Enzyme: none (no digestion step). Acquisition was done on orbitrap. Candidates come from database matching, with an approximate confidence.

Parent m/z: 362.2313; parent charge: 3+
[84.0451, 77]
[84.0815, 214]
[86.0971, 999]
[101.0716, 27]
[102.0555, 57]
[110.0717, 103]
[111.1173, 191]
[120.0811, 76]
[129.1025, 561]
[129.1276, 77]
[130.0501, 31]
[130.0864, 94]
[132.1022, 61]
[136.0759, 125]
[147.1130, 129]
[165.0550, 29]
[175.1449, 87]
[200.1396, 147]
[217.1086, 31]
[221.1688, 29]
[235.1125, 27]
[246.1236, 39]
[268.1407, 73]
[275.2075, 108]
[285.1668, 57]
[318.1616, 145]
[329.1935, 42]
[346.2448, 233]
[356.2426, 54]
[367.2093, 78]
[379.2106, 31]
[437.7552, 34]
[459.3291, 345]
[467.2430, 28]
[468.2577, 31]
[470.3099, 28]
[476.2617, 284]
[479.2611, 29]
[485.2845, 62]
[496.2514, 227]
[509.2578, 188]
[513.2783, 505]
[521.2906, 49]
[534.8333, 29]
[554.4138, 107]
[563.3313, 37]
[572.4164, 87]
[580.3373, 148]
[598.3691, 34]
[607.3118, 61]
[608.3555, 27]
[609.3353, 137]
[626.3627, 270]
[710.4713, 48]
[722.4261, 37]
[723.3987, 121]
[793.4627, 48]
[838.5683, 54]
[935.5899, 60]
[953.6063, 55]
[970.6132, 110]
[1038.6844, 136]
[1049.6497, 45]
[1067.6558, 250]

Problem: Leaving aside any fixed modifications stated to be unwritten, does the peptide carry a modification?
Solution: No reportable modification.

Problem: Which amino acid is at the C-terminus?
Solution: Lysine [K].

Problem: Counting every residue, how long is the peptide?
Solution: Length: 9 residues.

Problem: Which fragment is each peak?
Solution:
147.1130 → y1
275.2075 → y2
346.2448 → y3
459.3291 → y4
572.4164 → y5
285.1668 → b2
513.2783 → b4
626.3627 → b5
129.1025 → y1-H2O
130.0864 → y1-NH3
268.1407 → b2-NH3
367.2093 → b3-NH3
496.2514 → b4-NH3
608.3555 → b5-H2O
609.3353 → b5-NH3
722.4261 → b6-NH3
793.4627 → b7-NH3
101.0716 → a1
356.2426 → a3
485.2845 → a4
598.3691 → a5
200.1396 → AK internal
84.0451 → Imm-E-H2O
84.0815 → Imm-K-NH3
86.0971 → Imm-L/I
102.0555 → Imm-E

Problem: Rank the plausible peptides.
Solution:
1. QRVELLAKK (0.99)

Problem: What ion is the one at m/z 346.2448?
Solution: The peak at m/z 346.2448 is y3: the last 3 residues (AKK), charge 1+.

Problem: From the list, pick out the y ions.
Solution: y1, y2, y3, y4 and y5.

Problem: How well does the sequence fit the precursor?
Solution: From the calculated m/z, 362.2328, an error of -4.0 ppm follows.